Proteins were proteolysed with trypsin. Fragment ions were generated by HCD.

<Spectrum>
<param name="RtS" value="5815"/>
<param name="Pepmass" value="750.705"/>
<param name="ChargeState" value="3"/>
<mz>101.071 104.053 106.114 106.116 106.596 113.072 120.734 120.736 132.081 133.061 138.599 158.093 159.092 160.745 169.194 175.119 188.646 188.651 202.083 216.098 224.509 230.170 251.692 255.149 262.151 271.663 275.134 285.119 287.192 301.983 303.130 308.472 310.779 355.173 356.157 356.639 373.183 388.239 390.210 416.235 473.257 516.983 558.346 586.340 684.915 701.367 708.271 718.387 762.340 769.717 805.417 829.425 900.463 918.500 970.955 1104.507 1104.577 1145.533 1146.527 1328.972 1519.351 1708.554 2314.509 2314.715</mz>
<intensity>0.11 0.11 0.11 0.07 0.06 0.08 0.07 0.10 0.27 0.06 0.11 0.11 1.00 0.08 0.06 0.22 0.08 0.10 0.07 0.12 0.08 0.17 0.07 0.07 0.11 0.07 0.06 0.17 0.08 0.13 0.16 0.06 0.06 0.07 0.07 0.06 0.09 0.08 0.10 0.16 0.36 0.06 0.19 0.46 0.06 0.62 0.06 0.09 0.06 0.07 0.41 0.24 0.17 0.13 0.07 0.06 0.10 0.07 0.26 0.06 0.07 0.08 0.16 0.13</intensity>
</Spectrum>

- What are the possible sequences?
  [TMT6plex]-GEGLDQAMDWLSNTLQSR, 99%

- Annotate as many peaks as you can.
  101.071 → Imm-Q
104.053 → Imm-M
158.093 → y1-NH3
159.092 → Imm-W
175.119 → y1
202.083 → int SN
216.098 → int NT
230.170 → cleaved tag
262.151 → y2
285.119 → int SNT-H2O
287.192 → b1
303.130 → int SNT
373.183 → y3-NH3
388.239 → a2
390.210 → y3
416.235 → b2
473.257 → b3
558.346 → a4
586.340 → b4
701.367 → b5
718.387 → y6
805.417 → y7
829.425 → b6
900.463 → b7
918.500 → y8
1104.577 → y9
1146.527 → b9

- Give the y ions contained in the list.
  y1, y2, y3, y6, y7, y8 and y9.